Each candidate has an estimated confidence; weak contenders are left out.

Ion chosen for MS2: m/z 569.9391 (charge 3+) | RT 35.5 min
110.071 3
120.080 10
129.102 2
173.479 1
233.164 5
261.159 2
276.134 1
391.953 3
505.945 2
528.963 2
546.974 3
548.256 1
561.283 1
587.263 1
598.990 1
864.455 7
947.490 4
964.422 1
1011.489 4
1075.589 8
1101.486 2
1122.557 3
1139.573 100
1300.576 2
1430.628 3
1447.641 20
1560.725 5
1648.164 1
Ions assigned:
m/z 964.422: y8
m/z 1101.486: y9
m/z 1300.576: y11
m/z 1447.641: y12
m/z 1560.725: y13
m/z 261.159: b2
m/z 1430.628: y12-NH3
m/z 233.164: a2
m/z 110.071: imm(H)
m/z 120.080: imm(F)
Rank 1: FLFQAHEASHHQQQ
Estimated probability: 90%
Chemical formula: C76H106N24O22
Precursor mass error: +2.4 ppm
Matched intensity: 27%
Cleavages seen: 5 of 13
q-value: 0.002
Protein match: Vascular endothelial zinc finger 1 (VEZF1, Q14119)
Taxon: Homo sapiens
Order not fixed by the main ion series: Q4-A5, E7-Q14

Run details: Sample source (organism): Homo sapiens. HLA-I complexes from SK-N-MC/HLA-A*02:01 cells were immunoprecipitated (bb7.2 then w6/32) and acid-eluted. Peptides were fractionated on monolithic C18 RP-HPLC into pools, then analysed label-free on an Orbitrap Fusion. Recorded for this sample: run type: fraction series; strain: SK-N-MC expressing HLA-A*02:01; material: cells; health: Ewing sarcoma; treatment: untreated; extract: HLA class I peptides (bb7.2 immunoprecipitation); fraction: 8. Sample preparation did not include digestion with a protease. Instrument | Orbitrap Fusion.